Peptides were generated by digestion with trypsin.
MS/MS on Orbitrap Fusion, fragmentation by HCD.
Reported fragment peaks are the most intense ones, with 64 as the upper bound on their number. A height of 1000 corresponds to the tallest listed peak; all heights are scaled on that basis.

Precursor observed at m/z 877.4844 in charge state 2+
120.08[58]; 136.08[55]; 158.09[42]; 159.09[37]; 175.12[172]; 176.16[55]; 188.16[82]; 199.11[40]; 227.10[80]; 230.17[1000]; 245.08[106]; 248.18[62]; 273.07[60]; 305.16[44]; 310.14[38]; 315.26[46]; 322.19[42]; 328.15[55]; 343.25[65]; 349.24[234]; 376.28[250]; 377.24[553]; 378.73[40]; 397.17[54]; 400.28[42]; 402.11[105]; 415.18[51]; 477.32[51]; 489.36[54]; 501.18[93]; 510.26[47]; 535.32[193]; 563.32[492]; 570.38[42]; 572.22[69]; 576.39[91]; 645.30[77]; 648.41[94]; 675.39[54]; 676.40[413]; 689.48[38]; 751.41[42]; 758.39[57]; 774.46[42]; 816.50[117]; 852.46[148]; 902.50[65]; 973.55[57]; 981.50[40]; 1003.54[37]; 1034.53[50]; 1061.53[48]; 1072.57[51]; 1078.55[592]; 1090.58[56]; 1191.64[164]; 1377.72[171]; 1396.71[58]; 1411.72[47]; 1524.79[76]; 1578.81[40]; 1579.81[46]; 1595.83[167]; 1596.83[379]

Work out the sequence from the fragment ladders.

The neutral mass of the precursor (m/z 877.4844, 2+) is 1752.954 Da.

y ladder (C-terminus first), start = water + proton (19.018):
y1 175.12: +156.10 = R
y2 322.19: +147.07 = F
y 751.41: +429.22 = an unread stretch
y 852.46: +101.05 = T
y 981.50: +129.04 = E
y 1078.55: +97.05 = P
y 1191.64: +113.09 = L/I
y 1377.72: +186.08 = W
Taking the last y ion from MH+ leaves 376.24 = F with the terminal +229.16

Starting from a proton (1.007), the b series reads from the N-terminus:
b1 377.24: +376.23 = F with the terminal +229.16
b2 563.32: +186.08 = W
b3 676.40: +113.08 = L/I
b5 902.50: +226.10 = a mass that would fit E + P
b6 1003.54: +101.04 = T
b7 1090.58: +87.04 = S

The complement of y 322.19 lies 342.20 from b 1090.58: a mass that would fit R + W

Reading, N- to C-terminus: (tmt)-FWLPETS(342.20 Da)FR (unresolved stretches are given as masses). L = Leu or Ile.

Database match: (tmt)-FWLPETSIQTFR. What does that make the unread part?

342.20 Da is IQT, whose residues add up to 342.190.
Total: 1752.940 Da calculated, 1752.954 Da from the precursor.

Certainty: 90%
Fragment assignments: y1 at 175.12 | y2 at 322.19 | y6 at 751.41 | y7 at 852.46 | y8 at 981.50 | y9 at 1078.55 | y10 at 1191.64 | y11 at 1377.72 | b1 at 377.24 | b2 at 563.32 | b3 at 676.40 | b5 at 902.50 | b6 at 1003.54 | b7 at 1090.58 | y1-NH3 at 158.09 | y2-NH3 at 305.16 | y9-NH3 at 1061.53 | b7-H2O at 1072.57 | a1 at 349.24 | a2 at 535.32 | a3 at 648.41 | int PE-CO at 199.11 | int PE at 227.10 | int PET-H2O at 310.14 | int PET at 328.15 | int PETS at 415.18 | imm F at 120.08 | imm W at 159.09 | cleaved tag at 230.17